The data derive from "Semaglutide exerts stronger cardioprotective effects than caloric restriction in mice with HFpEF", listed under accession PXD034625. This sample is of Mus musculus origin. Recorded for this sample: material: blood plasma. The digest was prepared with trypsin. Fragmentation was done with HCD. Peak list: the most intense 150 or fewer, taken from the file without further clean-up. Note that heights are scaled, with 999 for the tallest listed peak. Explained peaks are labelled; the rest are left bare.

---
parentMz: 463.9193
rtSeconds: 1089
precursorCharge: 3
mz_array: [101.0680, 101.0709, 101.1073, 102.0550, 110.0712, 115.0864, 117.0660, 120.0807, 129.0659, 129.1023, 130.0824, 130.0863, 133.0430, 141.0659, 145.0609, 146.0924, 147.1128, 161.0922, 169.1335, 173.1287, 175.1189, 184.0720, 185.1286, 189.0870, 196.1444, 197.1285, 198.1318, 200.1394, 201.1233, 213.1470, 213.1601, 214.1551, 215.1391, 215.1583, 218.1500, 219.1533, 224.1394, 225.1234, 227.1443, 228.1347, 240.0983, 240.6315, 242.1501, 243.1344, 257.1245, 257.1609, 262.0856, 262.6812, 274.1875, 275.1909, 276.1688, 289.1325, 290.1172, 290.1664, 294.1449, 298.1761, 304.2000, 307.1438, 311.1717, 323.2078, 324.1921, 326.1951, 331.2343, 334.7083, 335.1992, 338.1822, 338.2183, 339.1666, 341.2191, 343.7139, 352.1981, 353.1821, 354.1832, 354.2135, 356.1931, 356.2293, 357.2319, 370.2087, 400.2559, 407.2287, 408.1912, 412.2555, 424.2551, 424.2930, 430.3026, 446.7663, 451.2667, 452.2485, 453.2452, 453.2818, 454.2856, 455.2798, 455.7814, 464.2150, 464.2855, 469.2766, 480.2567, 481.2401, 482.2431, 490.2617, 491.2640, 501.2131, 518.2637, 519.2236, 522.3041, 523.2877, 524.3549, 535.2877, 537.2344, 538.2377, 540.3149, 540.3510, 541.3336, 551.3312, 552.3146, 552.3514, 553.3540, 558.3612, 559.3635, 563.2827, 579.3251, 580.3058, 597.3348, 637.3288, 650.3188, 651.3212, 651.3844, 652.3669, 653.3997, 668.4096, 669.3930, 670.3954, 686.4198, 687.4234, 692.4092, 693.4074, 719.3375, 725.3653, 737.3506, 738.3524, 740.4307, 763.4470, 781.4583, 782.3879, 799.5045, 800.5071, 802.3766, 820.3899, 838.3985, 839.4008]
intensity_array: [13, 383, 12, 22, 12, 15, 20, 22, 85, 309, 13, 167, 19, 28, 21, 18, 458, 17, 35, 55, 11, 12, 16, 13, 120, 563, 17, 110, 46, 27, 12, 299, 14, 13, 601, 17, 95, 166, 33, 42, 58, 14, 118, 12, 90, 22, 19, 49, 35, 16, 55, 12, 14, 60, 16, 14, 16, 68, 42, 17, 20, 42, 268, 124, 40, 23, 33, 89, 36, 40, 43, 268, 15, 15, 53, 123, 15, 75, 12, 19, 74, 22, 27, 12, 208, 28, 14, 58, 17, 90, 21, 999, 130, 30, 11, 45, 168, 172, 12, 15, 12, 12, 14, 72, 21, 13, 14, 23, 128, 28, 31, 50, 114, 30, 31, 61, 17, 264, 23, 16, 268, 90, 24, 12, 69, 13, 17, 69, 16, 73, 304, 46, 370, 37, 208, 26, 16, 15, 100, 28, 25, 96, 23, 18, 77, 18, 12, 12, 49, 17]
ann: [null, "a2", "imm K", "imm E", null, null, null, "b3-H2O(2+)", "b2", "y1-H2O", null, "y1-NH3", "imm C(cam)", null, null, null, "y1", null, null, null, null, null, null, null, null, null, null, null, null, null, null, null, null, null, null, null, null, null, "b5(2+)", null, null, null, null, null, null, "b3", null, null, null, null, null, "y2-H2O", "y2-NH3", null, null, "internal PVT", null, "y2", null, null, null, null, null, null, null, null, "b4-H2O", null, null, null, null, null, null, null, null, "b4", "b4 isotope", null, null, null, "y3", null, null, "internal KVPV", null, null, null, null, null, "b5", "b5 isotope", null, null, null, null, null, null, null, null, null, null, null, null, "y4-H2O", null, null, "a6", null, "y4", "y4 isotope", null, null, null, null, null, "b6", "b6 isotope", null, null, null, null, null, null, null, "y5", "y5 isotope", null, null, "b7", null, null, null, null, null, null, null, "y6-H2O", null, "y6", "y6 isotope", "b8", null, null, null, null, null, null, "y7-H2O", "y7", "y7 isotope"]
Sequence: GAKVPVTSLETC(+57.02)K (prob. 0.99)
Mods: carbamidomethylation on C12 | Formula: C59H104N16O20S | Theoretical neutral mass: 1388.7334 Da | Mass error: +2.0 ppm | Bonds covered: 11 of 12 | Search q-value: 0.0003 | Observed mass: 1388.736 Da | Order taken from the database: G1-A2
Likely also present: QLQQVIAK [z=2] - y2 218.1500, b2 242.1501, y3 331.2343, b3 370.2087, y4 430.3026, y5 558.3612, b5 597.3348, y6 686.4198, b7 781.4583, y7 799.5045